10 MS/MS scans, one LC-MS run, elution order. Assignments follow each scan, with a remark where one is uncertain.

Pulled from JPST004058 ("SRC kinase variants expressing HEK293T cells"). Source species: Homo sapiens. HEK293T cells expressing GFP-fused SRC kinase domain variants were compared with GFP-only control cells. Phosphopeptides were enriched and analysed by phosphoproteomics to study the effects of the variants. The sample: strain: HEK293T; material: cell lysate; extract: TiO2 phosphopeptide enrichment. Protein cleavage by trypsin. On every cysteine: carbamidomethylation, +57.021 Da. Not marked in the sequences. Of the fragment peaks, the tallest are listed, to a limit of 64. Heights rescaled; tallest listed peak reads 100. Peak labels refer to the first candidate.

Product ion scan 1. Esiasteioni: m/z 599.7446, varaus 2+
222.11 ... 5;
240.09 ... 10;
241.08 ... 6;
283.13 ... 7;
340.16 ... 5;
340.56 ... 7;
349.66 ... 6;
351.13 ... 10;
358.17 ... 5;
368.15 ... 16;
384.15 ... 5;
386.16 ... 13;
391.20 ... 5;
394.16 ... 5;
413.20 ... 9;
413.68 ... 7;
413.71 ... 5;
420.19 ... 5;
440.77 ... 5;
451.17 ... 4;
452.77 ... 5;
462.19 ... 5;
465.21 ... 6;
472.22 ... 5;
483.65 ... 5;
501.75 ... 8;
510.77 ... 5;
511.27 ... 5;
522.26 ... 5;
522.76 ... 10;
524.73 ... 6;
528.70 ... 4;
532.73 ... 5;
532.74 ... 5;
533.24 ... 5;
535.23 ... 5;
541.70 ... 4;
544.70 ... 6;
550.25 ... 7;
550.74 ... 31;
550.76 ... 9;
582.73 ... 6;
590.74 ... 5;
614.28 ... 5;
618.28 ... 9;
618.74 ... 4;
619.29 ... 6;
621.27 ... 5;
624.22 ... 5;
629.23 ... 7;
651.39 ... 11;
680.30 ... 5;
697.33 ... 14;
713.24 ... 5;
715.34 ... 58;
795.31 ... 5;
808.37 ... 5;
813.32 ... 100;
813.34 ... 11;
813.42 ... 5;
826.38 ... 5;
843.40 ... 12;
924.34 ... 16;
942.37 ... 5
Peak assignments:
391.20 y3 +SER
629.23 y5 +S[Phospho]A
813.32 y7 +PS
535.23 y9^2 +QQ
386.16 b3 +EQQ
618.28 y6-H3PO4
715.34 y7-H3PO4
795.31 y7-H2O
843.40 y8-H3PO4
924.34 y8-NH3
462.19 y8-H2O^2
240.09 b2-H2O
241.08 b2-NH3
368.15 b3-H2O
465.21 b4-H2O
358.17 a3
550.76 precursor-H3PO4^2
590.74 precursor-H2O^2
Best hit: EQQPSS[Phospho]ASER
Conf.: likely
Not ruled out: EQQPS[Phospho]SASER - unlikely; EQQPSSAS[Phospho]ER - unlikely
Observed mass: 1197.475 Da

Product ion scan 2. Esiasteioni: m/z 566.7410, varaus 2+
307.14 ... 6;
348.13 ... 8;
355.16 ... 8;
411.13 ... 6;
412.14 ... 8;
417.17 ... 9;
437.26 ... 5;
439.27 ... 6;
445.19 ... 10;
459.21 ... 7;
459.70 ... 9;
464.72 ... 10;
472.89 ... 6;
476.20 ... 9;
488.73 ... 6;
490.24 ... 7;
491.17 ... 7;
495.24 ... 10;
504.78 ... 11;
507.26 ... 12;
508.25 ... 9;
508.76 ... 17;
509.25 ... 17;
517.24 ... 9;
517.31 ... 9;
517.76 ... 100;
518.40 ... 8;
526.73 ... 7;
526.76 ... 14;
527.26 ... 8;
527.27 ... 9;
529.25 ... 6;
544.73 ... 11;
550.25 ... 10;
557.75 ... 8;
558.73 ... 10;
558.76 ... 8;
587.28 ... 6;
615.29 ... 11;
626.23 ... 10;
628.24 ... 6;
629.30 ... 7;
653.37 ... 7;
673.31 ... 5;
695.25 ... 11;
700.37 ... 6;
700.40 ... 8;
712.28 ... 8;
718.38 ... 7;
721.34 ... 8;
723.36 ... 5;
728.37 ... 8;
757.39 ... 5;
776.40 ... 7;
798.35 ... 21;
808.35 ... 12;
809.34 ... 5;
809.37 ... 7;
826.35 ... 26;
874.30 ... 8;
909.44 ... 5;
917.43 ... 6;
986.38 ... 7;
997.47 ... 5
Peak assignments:
307.14 y2 +CK
507.26 y4 +SI
809.37 y7 +SSQ
411.13 b3 +S[Phospho]RS
626.23 b5 +SQ
826.35 b7 +SI
986.38 b8 +C
490.24 y4-NH3
615.29 b6-H3PO4
695.25 b6-H2O
348.13 b6-H2O^2
728.37 b7-H3PO4
808.35 b7-H2O
798.35 a7
517.76 precursor-H3PO4^2
Best hit: S[Phospho]RSSQSICK
Conf.: unlikely
Not ruled out: SRS[Phospho]SQSICK - unlikely; SRSS[Phospho]QSICK - unlikely
Observed mass: 1131.467 Da

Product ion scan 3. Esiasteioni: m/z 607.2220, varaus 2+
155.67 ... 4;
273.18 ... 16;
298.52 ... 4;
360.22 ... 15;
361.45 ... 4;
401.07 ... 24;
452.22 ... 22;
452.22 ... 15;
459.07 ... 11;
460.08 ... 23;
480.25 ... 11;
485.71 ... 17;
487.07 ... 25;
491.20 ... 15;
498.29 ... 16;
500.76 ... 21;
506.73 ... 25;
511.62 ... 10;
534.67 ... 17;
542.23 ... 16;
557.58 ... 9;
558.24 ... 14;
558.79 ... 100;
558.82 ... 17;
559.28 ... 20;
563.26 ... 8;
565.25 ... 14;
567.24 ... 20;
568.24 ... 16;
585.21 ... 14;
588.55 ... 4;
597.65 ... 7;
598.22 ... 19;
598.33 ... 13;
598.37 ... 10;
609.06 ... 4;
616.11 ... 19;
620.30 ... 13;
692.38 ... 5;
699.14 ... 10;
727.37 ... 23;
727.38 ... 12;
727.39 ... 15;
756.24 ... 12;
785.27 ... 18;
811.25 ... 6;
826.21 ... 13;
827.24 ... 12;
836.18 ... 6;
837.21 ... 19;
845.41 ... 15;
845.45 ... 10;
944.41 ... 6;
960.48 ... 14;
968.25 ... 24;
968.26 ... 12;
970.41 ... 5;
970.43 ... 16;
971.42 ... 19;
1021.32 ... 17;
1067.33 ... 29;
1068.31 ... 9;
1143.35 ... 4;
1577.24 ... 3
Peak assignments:
360.22 y3 +NVK
598.33 y5 +TH
727.37 y6 +E
970.41 y7 +Y[Phospho]
485.71 y7^2
487.07 b2 +Y[Phospho]Y[Phospho]
616.11 b3 +E
968.26 b6 +THN
1067.33 b7 +V
480.25 y4-NH3
699.14 b4-H2O
459.07 a2
558.24 precursor-H3PO4^2
598.22 precursor-H2O^2
Best hit: Y[Phospho]Y[Phospho]ETHNVK
Conf.: confident
Modified residues: phosphorylation on Y1 and phosphorylation on Y2
Elemental formula: C48H70N12O21P2
Calculated monoisotopic mass: 1212.4254 Da
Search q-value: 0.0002
Observed mass: 1212.429 Da

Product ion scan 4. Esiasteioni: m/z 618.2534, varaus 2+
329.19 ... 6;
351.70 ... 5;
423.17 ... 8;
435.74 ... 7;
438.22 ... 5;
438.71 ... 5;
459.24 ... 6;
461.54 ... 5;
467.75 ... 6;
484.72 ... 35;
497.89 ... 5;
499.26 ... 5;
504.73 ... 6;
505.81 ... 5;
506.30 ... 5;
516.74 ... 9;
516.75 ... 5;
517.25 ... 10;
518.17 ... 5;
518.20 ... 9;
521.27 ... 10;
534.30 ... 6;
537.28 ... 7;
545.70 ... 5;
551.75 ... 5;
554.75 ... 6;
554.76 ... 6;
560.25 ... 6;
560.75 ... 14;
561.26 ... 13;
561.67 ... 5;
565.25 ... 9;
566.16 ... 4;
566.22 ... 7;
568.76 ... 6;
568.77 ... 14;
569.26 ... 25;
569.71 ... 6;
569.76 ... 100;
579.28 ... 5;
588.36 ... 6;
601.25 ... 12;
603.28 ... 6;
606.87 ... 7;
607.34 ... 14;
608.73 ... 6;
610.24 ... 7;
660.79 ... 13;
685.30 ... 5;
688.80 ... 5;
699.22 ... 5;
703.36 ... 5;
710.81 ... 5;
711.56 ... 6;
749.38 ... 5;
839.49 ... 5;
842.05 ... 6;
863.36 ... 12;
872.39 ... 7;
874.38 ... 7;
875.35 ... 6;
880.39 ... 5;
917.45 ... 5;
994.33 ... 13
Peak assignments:
699.22 y6
438.22 b3 +KKT[Phospho]
537.28 b4 +V
601.25 y6-H3PO4
545.70 y9-NH3^2
703.36 b6-H3PO4
917.45 b8-H3PO4
516.74 b9-H3PO4^2
569.26 precursor-H3PO4^2
Best hit: KKT[Phospho]VPS[Phospho]DVDS
Conf.: probable
Modified residues: phosphorylation on T3 and phosphorylation on S6
Elemental formula: C45H80N12O24P2
Calculated monoisotopic mass: 1234.4884 Da
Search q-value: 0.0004
Observed mass: 1234.492 Da

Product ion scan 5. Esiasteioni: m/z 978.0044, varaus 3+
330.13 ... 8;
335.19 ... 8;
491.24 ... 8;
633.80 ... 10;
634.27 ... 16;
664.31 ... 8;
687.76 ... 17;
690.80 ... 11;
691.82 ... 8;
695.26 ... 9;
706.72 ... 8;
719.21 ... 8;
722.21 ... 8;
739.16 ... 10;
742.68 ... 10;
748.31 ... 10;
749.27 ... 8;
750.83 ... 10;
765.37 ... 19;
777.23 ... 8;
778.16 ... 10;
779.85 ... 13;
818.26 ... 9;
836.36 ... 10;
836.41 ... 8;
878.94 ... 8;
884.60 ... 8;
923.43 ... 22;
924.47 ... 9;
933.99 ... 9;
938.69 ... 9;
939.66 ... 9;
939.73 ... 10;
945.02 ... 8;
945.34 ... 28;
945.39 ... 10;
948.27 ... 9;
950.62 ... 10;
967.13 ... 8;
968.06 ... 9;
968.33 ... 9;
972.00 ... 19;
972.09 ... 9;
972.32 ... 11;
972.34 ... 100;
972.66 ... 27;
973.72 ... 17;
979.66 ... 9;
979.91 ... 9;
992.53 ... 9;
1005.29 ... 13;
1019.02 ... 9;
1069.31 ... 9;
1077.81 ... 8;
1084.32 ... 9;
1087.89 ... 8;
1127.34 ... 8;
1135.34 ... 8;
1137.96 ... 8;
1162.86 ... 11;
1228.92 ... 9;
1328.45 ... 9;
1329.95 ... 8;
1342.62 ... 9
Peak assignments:
335.19 y3 +STK
664.31 y6 +AEE
765.37 y7 +T
836.41 y8 +A
923.43 y9 +S
690.80 y13^2
748.31 y14^2 +D
719.21 b11^2
948.27 b15^2
1005.29 b16^2 +N
1084.32 b18^2 +SA
945.34 precursor-H3PO4^3
972.00 precursor-H2O^3
972.34 precursor-NH3^3
330.13 internal AEE
Best hit: NY[Phospho]AES[Phospho]DHSEDEDNDNNSATAEESTK
Conf.: unlikely
Not ruled out: NY[Phospho]AESDHS[Phospho]EDEDNDNNSATAEESTK - unlikely; NYAES[Phospho]DHS[Phospho]EDEDNDNNSATAEESTK - unlikely
Observed mass: 2930.991 Da

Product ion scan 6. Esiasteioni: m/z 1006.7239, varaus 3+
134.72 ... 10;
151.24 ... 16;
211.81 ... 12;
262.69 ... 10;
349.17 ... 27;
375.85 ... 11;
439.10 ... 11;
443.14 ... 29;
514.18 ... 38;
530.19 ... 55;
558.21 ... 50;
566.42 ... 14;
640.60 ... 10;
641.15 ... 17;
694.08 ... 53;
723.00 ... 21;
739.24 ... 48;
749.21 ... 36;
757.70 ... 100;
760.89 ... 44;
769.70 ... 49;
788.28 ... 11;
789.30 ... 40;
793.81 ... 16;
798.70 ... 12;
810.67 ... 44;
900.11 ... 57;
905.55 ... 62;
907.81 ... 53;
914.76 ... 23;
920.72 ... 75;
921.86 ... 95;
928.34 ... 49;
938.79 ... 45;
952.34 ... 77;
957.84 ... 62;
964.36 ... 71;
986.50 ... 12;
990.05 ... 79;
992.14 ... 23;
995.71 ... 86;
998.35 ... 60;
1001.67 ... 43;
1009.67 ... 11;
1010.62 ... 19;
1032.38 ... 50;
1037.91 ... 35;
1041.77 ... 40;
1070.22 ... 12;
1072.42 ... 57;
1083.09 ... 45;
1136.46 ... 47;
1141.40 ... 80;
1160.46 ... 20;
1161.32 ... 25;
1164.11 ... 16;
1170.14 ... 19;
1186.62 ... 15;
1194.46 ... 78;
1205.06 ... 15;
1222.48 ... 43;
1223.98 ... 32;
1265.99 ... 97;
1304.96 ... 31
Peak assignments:
349.17 y3 +DSK
921.86 y17^2
1072.42 y20^2 +ATE
1136.46 y21^2 +Q
1222.48 y23^2 +GD
1265.99 y24^2 +S
1160.46 y11-H2O
928.34 b10-H2O
Best hit: DSGNNSGDQATEEEEGGYSCGTAESHDSK
Conf.: possible
Observed mass: 3017.150 Da

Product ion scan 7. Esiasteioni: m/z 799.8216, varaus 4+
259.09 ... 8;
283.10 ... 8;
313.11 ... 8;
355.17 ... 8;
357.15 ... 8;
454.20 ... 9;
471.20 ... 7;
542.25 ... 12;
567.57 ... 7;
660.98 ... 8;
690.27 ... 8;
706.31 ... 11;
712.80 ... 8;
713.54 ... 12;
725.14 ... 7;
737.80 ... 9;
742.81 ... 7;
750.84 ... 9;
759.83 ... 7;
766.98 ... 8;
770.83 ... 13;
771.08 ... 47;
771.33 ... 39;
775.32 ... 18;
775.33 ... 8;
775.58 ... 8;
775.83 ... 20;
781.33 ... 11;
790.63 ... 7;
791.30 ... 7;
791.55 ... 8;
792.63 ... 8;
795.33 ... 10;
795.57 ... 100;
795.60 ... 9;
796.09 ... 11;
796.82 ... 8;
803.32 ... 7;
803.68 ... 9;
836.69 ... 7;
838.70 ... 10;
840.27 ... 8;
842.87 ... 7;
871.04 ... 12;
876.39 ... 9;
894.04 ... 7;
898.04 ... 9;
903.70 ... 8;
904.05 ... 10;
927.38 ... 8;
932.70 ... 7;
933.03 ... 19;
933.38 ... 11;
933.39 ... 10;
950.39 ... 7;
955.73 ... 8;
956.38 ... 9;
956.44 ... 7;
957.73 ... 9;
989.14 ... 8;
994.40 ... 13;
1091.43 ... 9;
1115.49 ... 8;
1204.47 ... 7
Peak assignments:
542.25 y4
1204.47 y19^2
803.32 y19^3
903.70 y22^3 +SDV
932.70 y23^3 +S
956.38 y24^3 +A
994.40 y25^3 +N
690.27 b7
950.39 b17^2
775.32 b20^3 +S[Phospho]KE
313.11 b3-NH3
771.33 b8-H2O
775.33 precursor-H3PO4^4
795.33 precursor-H2O^4
795.57 precursor-NH3^4
775.58 precursor-H3PO4^4 13C
775.83 precursor-H3PO4^4 13C2
933.03 y23^3 13C
Best hit: QSNASSDVEVEEKETS[Phospho]VS[Phospho]KEDTDHEEK
Conf.: unlikely
Not ruled out: QSNASSDVEVEEKETS[Phospho]VSKEDT[Phospho]DHEEK - unlikely; QSNASSDVEVEEKETSVS[Phospho]KEDT[Phospho]DHEEK - unlikely; QSNAS[Phospho]SDVEVEEKETSVS[Phospho]KEDTDHEEK - unlikely
Observed mass: 3195.257 Da

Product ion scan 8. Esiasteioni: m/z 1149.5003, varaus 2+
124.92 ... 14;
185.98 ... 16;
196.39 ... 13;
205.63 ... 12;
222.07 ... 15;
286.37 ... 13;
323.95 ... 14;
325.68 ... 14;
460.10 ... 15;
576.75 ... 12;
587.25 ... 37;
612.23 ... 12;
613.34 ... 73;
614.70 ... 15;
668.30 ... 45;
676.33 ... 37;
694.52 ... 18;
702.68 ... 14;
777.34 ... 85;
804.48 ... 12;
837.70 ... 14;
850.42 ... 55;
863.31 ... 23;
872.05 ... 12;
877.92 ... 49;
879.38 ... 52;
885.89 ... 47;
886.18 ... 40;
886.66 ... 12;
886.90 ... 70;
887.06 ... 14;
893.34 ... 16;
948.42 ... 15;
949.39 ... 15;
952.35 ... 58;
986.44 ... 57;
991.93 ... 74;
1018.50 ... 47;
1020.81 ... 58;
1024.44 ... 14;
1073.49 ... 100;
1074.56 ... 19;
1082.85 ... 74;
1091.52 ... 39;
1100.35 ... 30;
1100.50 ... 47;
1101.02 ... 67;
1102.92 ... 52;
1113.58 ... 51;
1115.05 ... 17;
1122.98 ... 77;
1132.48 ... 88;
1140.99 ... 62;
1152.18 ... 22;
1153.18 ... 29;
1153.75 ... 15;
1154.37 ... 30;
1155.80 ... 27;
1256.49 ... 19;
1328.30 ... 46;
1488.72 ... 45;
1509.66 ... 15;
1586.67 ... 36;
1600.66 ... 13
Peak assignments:
676.33 y8
1018.50 y12
1586.67 y18
885.89 y20^2 +PS
991.93 y22^2 +PD
1488.72 y18-H3PO4
986.44 y23-H3PO4^2
1024.44 b11-H2O
1100.50 precursor-H3PO4^2
1140.99 precursor-NH3^2
Best hit: EVSPDPSTTGAAS[Phospho]PASSSAGGSAAR
Conf.: likely
Observed mass: 2296.986 Da

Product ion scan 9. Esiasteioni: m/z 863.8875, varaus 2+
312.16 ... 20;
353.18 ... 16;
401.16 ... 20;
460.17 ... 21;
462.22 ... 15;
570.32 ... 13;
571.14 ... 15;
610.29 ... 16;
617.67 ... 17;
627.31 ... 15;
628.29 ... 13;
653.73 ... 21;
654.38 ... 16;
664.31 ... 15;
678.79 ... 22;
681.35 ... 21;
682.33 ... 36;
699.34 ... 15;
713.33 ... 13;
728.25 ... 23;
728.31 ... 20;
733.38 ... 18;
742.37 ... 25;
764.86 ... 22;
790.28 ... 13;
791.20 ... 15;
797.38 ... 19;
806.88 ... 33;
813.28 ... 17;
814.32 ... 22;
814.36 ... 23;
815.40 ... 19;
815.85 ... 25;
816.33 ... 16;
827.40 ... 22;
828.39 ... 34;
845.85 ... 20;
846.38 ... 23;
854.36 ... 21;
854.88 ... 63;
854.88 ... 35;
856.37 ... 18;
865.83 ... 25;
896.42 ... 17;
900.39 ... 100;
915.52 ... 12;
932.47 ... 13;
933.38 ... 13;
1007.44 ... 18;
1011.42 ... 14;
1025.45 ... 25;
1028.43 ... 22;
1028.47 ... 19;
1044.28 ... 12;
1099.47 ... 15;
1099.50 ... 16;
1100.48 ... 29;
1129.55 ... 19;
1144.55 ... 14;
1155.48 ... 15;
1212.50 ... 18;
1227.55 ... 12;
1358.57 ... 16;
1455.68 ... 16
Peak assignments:
900.39 y8
1028.43 y9 +Q
1099.47 y10 +A
1227.55 y11 +Q
678.79 y12^2 +E
728.31 y13^2 +V
628.29 b6
699.34 b7 +A
827.40 b8 +Q
1011.42 y9-NH3
1129.55 y11-H3PO4
353.18 b4-H2O
610.29 b6-H2O
896.42 b9-H2O
1025.45 b10-H2O
854.88 precursor-H2O^2
Best hit: EAAVEQAQSETS[Phospho]LGAR
Conf.: possible
Not ruled out: EAAVEQAQS[Phospho]ETSLGAR - unlikely; EAAVEQAQSET[Phospho]SLGAR - unlikely
Observed mass: 1725.760 Da

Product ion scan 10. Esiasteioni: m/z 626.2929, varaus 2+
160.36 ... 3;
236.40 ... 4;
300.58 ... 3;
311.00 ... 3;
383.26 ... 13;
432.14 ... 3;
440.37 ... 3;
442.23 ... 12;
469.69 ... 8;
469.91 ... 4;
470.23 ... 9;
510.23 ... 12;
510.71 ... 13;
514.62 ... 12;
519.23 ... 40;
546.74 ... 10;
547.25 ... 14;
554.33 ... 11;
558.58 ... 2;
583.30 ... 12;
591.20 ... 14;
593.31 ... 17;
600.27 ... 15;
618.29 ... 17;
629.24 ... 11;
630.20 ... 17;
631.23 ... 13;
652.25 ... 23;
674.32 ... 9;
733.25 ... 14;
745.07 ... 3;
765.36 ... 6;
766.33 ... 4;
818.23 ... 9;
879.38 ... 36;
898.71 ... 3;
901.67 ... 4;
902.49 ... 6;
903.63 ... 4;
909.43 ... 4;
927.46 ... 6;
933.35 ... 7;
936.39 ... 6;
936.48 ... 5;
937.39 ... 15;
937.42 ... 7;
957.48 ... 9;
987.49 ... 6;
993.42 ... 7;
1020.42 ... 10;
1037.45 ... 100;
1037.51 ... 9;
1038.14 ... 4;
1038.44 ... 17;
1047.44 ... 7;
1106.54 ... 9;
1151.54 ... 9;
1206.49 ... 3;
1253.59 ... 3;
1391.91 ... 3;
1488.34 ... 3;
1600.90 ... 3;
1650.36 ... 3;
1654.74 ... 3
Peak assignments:
652.25 y4
879.38 y6 +NI
936.39 y7 +G
1037.45 y8 +T
519.23 y8^2
1020.42 y8-NH3
510.71 y8-NH3^2
470.23 b5-NH3
583.30 b6-NH3
Best hit: TITGNIYY[Phospho]AR
Conf.: possible
Not ruled out: TITGNIY[Phospho]YAR - unlikely
Observed mass: 1250.571 Da